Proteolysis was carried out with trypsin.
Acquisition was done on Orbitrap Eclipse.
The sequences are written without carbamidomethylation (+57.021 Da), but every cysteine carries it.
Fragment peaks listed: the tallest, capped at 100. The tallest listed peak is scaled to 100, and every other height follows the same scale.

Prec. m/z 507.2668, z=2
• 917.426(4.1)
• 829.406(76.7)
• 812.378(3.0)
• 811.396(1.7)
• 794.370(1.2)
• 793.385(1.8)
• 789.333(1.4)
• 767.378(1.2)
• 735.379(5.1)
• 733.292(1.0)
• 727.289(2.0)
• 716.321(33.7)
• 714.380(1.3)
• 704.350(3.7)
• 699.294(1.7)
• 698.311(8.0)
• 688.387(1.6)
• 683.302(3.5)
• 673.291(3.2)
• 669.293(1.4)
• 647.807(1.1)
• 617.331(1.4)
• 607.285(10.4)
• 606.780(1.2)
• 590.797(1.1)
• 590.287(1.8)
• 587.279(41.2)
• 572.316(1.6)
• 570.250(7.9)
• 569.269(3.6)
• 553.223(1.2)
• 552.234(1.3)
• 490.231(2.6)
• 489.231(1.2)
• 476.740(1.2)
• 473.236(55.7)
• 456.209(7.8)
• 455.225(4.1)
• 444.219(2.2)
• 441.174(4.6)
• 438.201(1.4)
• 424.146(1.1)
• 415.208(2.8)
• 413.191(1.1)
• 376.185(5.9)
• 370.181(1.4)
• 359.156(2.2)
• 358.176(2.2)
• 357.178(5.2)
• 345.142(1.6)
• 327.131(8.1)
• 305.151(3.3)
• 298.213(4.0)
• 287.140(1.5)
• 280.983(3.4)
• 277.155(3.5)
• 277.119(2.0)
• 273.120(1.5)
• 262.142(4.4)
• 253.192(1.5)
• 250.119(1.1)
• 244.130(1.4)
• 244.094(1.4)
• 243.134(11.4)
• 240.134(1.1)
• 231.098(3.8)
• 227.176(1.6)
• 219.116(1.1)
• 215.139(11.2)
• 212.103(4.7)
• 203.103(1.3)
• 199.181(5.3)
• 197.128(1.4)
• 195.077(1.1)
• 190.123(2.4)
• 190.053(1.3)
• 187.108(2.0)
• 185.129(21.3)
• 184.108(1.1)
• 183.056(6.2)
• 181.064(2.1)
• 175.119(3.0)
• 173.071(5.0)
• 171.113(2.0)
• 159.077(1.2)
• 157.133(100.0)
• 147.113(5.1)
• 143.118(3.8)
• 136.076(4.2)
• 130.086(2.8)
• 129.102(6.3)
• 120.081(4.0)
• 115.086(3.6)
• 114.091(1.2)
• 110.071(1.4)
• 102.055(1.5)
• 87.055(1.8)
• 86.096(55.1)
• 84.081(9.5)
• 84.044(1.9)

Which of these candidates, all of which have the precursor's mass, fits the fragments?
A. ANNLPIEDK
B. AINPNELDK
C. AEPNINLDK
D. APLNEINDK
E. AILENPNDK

E - AILENPNDK. In terms of matched b and y ions, the counts are 2 for A, 5 for B, 2 for C, 3 for D and 10 for E.

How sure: 99%
Fragment matches: 84.044 [Imm-E-H2O], 84.081 [Imm-K-NH3], 86.096 [Imm-L/I], 87.055 [Imm-N], 102.055 [Imm-E], 129.102 [y1-H2O], 130.086 [y1-NH3], 147.113 [y1], 157.133 [a2], 184.108 [int NP-CO], 185.129 [b2], 199.181 [int IL-CO], 212.103 [int NP], 215.139 [int LE-CO], 227.176 [int IL], 243.134 [int LE], 244.094 [int EN], 244.130 [y2-H2O], 262.142 [y2], 298.213 [b3], 327.131 [int PND], 357.178 [int LEN], 358.176 [y3-H2O], 359.156 [y3-NH3], 376.185 [y3], 415.208 [y7 2+], 441.174 [int NPND], 455.225 [y4-H2O], 456.209 [y4-NH3], 473.236 [y4], 569.269 [y5-H2O], 570.250 [y5-NH3], 587.279 [y5], 698.311 [y6-H2O], 699.294 [y6-NH3], 716.321 [y6], 811.396 [y7-H2O], 812.378 [y7-NH3], 829.406 [y7]